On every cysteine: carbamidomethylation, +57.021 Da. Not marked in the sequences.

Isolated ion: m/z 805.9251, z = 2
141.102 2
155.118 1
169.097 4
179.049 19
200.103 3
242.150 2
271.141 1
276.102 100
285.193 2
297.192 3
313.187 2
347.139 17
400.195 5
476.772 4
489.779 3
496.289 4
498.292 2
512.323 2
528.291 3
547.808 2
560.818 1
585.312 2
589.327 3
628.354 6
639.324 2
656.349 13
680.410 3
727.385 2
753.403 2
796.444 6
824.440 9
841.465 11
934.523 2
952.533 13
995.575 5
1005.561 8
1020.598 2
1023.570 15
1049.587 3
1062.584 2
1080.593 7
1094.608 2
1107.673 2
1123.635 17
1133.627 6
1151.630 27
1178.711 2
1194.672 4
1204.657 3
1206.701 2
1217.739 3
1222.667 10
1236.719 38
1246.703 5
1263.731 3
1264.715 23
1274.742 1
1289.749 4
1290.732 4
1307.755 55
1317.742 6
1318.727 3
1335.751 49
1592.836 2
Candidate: ENRKGAPAKAGAIAPC, 0.99
PTMs: only the fixed ones
Elemental formula: C67H115N23O21S
Calculated mass: 1609.8359 Da
Precursor error: -0.1 ppm
Share of listed intensity explained: 86%
Backbone bonds with an ion: 13 of 15
Source protein: Large ribosomal subunit protein uL10 (rplp-0, Q93572)
Protein positions: 104-119
Neutral mass: 1609.836 Da
Cleavage: one end was not made by the enzyme
Order not shown by the fragments: E1-R3
Interpreted peaks: 141.10 (internal AP-CO) | 169.10 (internal AP) | 179.05 (y1) | 200.10 (internal AGA) | 242.15 (internal GAI) | 276.10 (y2) | 297.19 (internal PAK) | 313.19 (internal AGAI) | 347.14 (y3) | 400.20 (b3) | 476.77 (b9^2) | 496.29 (internal PAKAGA) | 528.29 (b4) | 585.31 (b5) | 628.35 (a6) | 639.32 (b6-NH3) | 656.35 (b6) | 753.40 (b7) | 796.44 (a8) | 824.44 (b8) | 934.52 (b9-H2O) | 952.53 (b9) | 995.58 (a10) | 1005.56 (b10-H2O) | 1023.57 (b10) | 1062.58 (b11-H2O) | 1080.59 (b11) | 1123.64 (a12) | 1133.63 (b12-H2O) | 1151.63 (b12) | 1236.72 (a13) | 1246.70 (b13-H2O) | 1264.72 (b13) | 1307.76 (a14) | 1317.74 (b14-H2O) | 1318.73 (b14-NH3) | 1335.75 (b14)

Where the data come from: organism=Caenorhabditis elegans. The digestion used chymotrypsin.